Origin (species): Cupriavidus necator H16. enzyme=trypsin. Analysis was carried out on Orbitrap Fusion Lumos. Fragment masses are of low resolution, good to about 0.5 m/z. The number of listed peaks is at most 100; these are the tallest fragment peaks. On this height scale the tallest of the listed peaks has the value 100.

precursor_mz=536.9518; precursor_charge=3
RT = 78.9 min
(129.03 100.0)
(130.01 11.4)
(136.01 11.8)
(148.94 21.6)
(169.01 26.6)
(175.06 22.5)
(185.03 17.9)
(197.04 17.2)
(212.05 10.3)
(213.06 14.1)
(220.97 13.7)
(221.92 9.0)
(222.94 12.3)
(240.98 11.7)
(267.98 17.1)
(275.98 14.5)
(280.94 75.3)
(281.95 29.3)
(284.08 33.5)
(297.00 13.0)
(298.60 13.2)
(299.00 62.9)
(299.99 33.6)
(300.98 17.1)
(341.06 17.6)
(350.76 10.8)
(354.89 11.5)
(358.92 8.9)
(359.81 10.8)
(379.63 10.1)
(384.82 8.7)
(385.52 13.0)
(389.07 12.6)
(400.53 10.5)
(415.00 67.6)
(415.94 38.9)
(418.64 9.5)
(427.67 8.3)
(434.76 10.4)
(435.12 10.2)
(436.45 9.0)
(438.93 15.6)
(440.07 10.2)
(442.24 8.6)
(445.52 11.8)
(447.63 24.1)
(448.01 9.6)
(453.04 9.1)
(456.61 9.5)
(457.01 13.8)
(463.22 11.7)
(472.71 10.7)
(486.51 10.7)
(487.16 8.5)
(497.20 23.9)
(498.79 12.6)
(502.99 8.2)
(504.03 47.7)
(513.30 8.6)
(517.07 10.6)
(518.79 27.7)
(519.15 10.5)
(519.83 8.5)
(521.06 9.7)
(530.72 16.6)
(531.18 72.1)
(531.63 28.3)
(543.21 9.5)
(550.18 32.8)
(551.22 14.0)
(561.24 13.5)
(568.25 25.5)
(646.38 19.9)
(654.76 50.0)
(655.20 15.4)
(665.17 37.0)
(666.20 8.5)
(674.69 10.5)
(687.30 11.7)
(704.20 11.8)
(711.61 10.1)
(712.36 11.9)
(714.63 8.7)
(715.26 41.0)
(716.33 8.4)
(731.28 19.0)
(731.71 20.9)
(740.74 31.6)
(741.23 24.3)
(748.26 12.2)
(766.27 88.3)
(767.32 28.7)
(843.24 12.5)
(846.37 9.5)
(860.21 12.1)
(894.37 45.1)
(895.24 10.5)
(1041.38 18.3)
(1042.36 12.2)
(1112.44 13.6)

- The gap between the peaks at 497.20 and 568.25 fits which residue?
  They sit 71.05 apart, and that matches alanine (A) (residue mass 71.04).

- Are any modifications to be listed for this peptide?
  No reportable modification.

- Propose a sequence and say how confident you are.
  KGDPVAFKTDEFVR
Chance of being right: 0.99
Not ruled out: none close

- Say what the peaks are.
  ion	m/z
y(1)	175.06
y(4)	550.18
y(5)	665.17
y(6)	766.27
y(7)	894.37
y(7) 2+	447.63
y(7) 3+	299.00
y(8)	1041.38
y(9)	1112.44
y(11) 2+	654.76
y(12) 2+	712.36
y(13) 2+	740.74
b(5)	497.20
b(6)	568.25
b(7)	715.26
b(9) 2+	472.71
y(6)-H2O	748.26
b(2)-NH3	169.01
b(3)-NH3	284.08
prec-H2O 3+	531.18
y(5) iso1	666.20
b(7) iso1	716.33
y(6) iso1	767.32
y(7) iso1	895.24
y(8) iso1	1042.36

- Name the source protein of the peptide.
  Acetyl-CoA acetyltransferase (phaA, P14611), residues 208 to 221.

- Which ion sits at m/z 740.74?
  The ion observed at m/z 740.74 is y(13) 2+. It represents the last 13 residues (GDPVAFKTDEFVR), charge 2+.

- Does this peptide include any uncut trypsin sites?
  Missed cleavages: 2; C-terminal to K1 and K8.

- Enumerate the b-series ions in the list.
  b5, b6, b7 and b9.